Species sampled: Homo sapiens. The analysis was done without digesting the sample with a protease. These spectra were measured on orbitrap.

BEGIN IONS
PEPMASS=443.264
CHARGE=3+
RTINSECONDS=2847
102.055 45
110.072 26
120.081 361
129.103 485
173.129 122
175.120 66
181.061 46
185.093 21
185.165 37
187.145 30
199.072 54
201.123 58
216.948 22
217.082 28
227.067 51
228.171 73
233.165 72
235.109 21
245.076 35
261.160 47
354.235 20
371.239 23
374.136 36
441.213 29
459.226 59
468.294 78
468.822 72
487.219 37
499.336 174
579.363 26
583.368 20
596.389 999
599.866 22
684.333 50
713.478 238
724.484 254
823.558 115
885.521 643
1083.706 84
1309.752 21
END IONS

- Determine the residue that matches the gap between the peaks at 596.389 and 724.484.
  Gap 128.095: lysine (K), residue mass 128.095.

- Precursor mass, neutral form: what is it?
  The value is 1326.770 Da, the product of (m/z − 1.00728) and 3.

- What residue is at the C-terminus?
  Lysine (K)

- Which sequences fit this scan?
  EDFIVKPPVRK (prob. 0.99)

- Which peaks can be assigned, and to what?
  596.389 y5, 129.103 y1-H2O, 120.081 immonium F, 724.484 y6, 499.336 y4, 823.558 y7, 1083.706 y9, 228.171 VK internal, 468.822 y8(2+), 233.165 FI-CO internal, 227.067 b2-H2O, 261.160 FI internal, 102.055 a1, 487.219 b4-H2O, 374.136 b3-H2O, 245.076 b2, 217.082 a2, 579.363 y5-NH3, 599.866 y10(2+), 354.235 y6-NH3(2+)

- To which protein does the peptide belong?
  Cytoplasmic dynein 1 light intermediate chain 2 (DYNC1LI2, O43237), residues 337 to 347.